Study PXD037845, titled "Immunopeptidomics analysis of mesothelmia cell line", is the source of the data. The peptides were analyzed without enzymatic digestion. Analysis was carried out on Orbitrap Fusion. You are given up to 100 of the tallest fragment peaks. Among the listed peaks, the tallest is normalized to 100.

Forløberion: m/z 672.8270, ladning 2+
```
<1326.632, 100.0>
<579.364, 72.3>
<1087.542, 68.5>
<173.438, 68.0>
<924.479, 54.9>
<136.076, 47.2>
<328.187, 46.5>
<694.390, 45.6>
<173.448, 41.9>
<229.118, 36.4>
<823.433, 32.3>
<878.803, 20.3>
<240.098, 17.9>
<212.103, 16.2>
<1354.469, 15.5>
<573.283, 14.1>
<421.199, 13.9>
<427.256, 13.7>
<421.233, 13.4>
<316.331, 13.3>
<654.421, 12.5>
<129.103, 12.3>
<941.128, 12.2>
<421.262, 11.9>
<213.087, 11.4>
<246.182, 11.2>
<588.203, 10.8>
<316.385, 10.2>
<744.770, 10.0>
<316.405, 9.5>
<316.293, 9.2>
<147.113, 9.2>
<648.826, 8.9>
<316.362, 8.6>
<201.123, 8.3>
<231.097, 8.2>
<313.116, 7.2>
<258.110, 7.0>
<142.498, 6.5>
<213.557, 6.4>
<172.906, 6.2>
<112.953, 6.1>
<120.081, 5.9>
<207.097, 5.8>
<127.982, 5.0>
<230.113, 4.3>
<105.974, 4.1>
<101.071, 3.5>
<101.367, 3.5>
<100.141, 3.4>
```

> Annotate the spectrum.
579.364 = y_4, 694.390 = y_5 +D, 823.433 = y_6 +E, 924.479 = y_7 +T, 1087.542 = y_8 +Y, 258.110 = b_2 +QE, 240.098 = b_2-18, 573.283 = b_9-18^2, 101.071 = a_1, 230.113 = a_2, 136.076 = immonium Y

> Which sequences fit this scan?
#1 QEYTEDLRKY: 0.99

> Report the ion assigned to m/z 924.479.
The peak at m/z 924.479 is y_7: the last 7 residues (TEDLRKY), charge 1+.

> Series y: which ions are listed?
y4, y5, y6, y7 and y8.

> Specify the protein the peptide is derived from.
Golgi-resident adenosine 3',5'-bisphosphate 3'-phosphatase (BPNT2, Q9NX62), residues 180 to 189.

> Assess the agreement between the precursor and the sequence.
Calculated m/z 672.8251 implies an error of +2.8 ppm.